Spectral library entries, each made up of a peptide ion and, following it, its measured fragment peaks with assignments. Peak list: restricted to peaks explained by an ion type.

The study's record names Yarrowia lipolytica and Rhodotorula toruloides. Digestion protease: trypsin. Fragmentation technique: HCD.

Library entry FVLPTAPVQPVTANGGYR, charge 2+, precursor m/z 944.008
120.080|2.39[imm. F] 169.133|1.02[internal-PV-CO] 171.112|1.11[internal-PT-CO] 181.097|4.30[internal-PT-H2O] 197.128|1.53[internal-PV] 199.107|2.02[internal-PT]
219.149|9.93[a2] 247.144|19.53[b2] 252.134|9.97[internal-PTA-H2O] 270.144|7.83[internal-PTA] 312.191|1.27[internal-LPT] 325.187|5.80[internal-PVQ]
360.228|4.48[b3] 383.228|2.79[internal-LPTA] 396.224|1.31[internal-APVQ] 452.224|1.32[y4] 466.266|2.36[internal-PTAPV] 522.765|1.42[y10-H2O(2+)]
531.767|1.50[y10(2+)] 540.319|1.18[b5-H2O] 566.267|1.88[y5] 594.325|6.06[internal-PTAPVQ] 601.373|3.10[a6] 611.355|5.60[b6-H2O]
629.366|9.88[b6] 629.830|15.05[y12(2+)] 637.304|2.21[y6] 665.349|9.86[y13(2+)] 706.869|1.08[y14-H2O(2+)] 738.353|4.10[y7]
755.394|2.85[y15-H2O(2+)] 755.882|1.29[y15-NH3(2+)] 764.399|63.82[y15(2+)] 811.933|1.10[y16-H2O(2+)] 820.941|23.83[y16(2+)] 837.420|1.19[y8]
934.473|41.02[y9] 935.000|1.10[p-H2O(2+)] 935.489|2.42[p-NH3(2+)] 953.541|1.55[b9] 1045.507|1.60[y10-NH3] 1062.531|11.53[y10]
1161.598|3.88[y11] 1241.627|2.11[y12-NH3] 1258.651|100.00[y12] 1329.688|9.28[y13] 1430.734|6.51[y14] 1509.775|1.38[y15-H2O]
1527.787|31.88[y15] 1640.862|1.86[y16]
Conf.: 0.99